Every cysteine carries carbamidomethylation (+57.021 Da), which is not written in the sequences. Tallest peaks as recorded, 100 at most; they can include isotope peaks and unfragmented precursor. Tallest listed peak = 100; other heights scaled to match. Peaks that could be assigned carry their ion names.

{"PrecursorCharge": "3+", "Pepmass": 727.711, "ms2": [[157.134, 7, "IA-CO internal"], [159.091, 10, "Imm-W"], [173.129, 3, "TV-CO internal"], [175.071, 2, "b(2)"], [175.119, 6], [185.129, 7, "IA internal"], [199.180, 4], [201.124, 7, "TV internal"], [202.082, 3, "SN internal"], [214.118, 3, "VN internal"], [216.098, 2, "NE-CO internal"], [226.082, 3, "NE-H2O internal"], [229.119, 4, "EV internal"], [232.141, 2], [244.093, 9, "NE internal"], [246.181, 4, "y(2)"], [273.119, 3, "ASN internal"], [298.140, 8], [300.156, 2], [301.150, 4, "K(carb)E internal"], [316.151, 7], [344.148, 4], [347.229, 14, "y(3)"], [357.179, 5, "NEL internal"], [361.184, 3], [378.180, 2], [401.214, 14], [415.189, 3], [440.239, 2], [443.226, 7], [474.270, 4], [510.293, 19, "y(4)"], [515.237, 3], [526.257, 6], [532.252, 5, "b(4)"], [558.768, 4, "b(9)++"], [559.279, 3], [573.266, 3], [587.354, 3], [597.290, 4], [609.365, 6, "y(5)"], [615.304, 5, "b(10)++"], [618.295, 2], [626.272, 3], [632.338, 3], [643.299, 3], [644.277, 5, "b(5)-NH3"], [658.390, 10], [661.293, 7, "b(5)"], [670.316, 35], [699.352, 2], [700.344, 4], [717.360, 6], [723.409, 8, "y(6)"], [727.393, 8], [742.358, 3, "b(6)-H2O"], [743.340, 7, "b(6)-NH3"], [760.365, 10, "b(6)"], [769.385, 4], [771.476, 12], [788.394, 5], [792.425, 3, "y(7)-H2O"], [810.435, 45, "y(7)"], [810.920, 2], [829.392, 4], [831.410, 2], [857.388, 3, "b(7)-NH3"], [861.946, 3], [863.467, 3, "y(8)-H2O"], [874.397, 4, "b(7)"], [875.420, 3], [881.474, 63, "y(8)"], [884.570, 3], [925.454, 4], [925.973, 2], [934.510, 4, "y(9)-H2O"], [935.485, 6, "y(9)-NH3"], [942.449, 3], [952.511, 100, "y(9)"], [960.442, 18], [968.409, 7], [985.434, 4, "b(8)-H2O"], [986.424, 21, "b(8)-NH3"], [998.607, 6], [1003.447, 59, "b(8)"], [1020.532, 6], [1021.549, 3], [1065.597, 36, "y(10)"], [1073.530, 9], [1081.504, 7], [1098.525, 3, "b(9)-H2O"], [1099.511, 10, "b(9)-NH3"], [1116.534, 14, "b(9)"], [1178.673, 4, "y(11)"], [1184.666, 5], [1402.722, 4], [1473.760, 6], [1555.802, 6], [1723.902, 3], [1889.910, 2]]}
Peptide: SSWK(carb)EVNELIAASNVYTVK (confidence 85%)
Modifications: carbamylation on K4 | Elemental formula: C97H153N25O32 | Calculated monoisotopic mass: 2180.1113 Da | Explained intensity: 65% | Cleavages seen: 15 of 18 | Neutral mass: 2180.111 Da | Order not shown by the fragments: W3-K4, V18-K19

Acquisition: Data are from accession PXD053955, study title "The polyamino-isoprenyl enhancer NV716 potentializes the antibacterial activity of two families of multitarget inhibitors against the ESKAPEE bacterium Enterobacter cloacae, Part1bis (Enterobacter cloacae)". The sample was taken from Enterobacter cloacae. Experimental condition: strain: ATCC 23355; material: cell lysate; extract: streptavidin enrichment of click-labelled proteins. Proteins were subjected to digestion with trypsin. Data acquired on Q Exactive Plus. Charge deconvolution was applied to those fragments whose charge was readable.